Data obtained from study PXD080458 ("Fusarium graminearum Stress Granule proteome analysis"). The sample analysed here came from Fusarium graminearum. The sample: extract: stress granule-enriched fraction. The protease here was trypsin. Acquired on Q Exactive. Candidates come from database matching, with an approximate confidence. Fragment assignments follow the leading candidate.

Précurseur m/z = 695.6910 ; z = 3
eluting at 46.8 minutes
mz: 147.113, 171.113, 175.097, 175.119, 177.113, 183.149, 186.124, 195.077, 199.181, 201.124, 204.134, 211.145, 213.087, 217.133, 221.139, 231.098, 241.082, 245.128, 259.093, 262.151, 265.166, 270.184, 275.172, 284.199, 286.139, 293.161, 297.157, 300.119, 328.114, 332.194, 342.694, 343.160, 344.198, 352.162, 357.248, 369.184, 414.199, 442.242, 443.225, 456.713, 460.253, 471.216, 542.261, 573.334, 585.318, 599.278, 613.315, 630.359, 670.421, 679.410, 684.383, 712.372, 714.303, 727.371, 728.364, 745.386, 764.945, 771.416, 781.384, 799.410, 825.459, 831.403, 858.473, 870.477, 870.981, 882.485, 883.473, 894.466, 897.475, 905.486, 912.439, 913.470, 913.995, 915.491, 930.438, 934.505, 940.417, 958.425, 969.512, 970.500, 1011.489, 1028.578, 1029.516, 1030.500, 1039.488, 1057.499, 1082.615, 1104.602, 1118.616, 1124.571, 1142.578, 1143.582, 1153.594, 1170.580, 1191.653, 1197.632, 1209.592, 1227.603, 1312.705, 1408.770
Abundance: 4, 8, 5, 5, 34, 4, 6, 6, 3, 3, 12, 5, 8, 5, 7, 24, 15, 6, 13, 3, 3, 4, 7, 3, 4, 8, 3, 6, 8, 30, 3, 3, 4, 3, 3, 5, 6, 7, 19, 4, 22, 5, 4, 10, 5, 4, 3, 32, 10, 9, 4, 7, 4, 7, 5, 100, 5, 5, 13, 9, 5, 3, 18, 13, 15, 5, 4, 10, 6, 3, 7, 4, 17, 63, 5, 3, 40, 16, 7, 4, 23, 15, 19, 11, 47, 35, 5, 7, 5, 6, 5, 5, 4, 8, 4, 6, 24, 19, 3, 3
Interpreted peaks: 147.113 y1; 171.113 internal IG; 186.124 y2-H2O; 204.134 y2; 213.087 internal PD; 217.133 internal PF-CO; 231.098 a2; 241.082 b2-H2O; 245.128 internal PF; 259.093 b2; 275.172 y3; 284.199 internal IGL; 286.139 internal GLN[+0.9840]; 300.119 internal SPD; 328.114 b3-H2O; 332.194 y4; 343.160 internal GLN[+0.9840]G; 344.198 internal PFV; 414.199 internal N[+0.9840]GIQ; 443.225 y5-NH3; 460.253 y5; 573.334 y6; 630.359 y7; 714.303 b6; 728.364 b13++; 745.386 y8; 858.473 y9; 870.477 y17++; 870.981 y17++ iso1; 905.486 y18-NH3++; 913.995 y18++; 915.491 y10; 930.438 a8; 940.417 b8-H2O; 958.425 b8; 969.512 y19-H2O++; 1028.578 y11; 1039.488 b9-H2O; 1057.499 b9; 1170.580 b10; 1209.592 b11-H2O; 1227.603 b11
Possible peptides:
#1 EESPDRPFVIGLN[+0.9840]GIQGAGK [0.99]
Modified residues: deamidation on N13
Chemical formula: C91H145N25O31
Theoretical neutral mass: 2084.0538 Da
Explained intensity: 66%
Measured neutral mass: 2084.051 Da